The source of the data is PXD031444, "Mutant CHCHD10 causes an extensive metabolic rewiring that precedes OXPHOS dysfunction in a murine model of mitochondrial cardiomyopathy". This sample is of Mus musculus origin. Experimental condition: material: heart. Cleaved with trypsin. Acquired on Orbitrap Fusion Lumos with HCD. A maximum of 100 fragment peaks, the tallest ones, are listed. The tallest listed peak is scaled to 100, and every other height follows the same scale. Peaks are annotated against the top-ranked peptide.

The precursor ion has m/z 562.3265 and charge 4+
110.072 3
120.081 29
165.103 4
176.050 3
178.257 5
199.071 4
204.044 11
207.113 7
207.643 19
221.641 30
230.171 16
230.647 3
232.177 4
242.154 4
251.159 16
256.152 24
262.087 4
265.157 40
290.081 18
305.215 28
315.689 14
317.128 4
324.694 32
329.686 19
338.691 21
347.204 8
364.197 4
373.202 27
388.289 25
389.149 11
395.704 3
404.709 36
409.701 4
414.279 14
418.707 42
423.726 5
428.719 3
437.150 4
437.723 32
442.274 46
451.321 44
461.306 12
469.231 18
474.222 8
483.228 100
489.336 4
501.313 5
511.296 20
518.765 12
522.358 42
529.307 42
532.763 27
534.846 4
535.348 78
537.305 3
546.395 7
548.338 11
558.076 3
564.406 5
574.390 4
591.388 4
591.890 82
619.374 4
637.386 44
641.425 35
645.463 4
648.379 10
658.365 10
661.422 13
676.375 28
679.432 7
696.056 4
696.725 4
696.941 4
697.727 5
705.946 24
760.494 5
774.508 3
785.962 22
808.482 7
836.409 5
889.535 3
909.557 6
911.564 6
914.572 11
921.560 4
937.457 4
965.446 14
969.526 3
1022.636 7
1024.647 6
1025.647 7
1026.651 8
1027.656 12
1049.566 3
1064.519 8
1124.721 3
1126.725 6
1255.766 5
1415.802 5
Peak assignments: {"y_1 +K[TMTpro]": 451.321, "y_2 +A": 522.358, "y_3 +D": 637.386, "y_4++ +K[TMTpro]": 535.348, "y_5++ +L": 591.890, "y_6++ +V": 641.425, "y_7++ +E": 705.946, "y_8++ +C[Carbamidomethyl]": 785.962, "b_1 +[TMTpro]-H": 442.274, "b_1++": 221.641, "b_2 +S": 529.307, "b_2++": 265.157, "b_3 +F": 676.375, "b_3++": 338.691, "b_4 +C[Carbamidomethyl]": 836.409, "b_4++": 418.707, "b_5 +E": 965.446, "b_5++": 483.228, "b_6 +V": 1064.519, "b_6++": 532.763, "b_8+++ +LK[TMTpro]": 537.305, "y_3-H2O": 619.374, "y_7-H2O++": 696.941, "b_2-H2O": 511.296, "b_2-H2O++": 256.152, "b_3-H2O": 658.365, "b_3-H2O++": 329.686, "b_4-H2O++": 409.701, "b_5-H2O++": 474.222, "a_1": 414.279, "a_2": 501.313, "a_3": 648.379, "a_5": 937.457, "int(C[Carbamidomethyl]E-CO)": 262.087, "int(C[Carbamidomethyl]E)": 290.081, "int(C[Carbamidomethyl]EV)": 389.149, "int(FC[Carbamidomethyl]E)": 437.150, "int(LK[TMTpro])": 546.395, "int(K[TMTpro]D)": 548.338, "int(VLK[TMTpro])": 645.463, "int(LK[TMTpro]D)": 661.422, "int(VLK[TMTpro]D)": 760.494, "int(EVLK[TMTpro])": 774.508, "imm H": 110.072, "imm F": 120.081, "whole tag": 305.215}
Call: [TMTpro]-HSFC[Carbamidomethyl]EVLK[TMTpro]DAK[TMTpro] (prob. 99%)
Modified residues: a TMTpro tag on the N-terminus, carbamidomethylation on C4, a TMTpro tag on K8 and a TMTpro tag on K11 | Theoretical neutral mass: 2245.2711 Da | Cleavages seen: 10 of 10 | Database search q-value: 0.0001 | Source protein: NADH-ubiquinone oxidoreductase 75 kDa subunit, mitochondrial (Ndufs1, Q91VD9) | Organism: Mus musculus | Observed mass: 2245.277 Da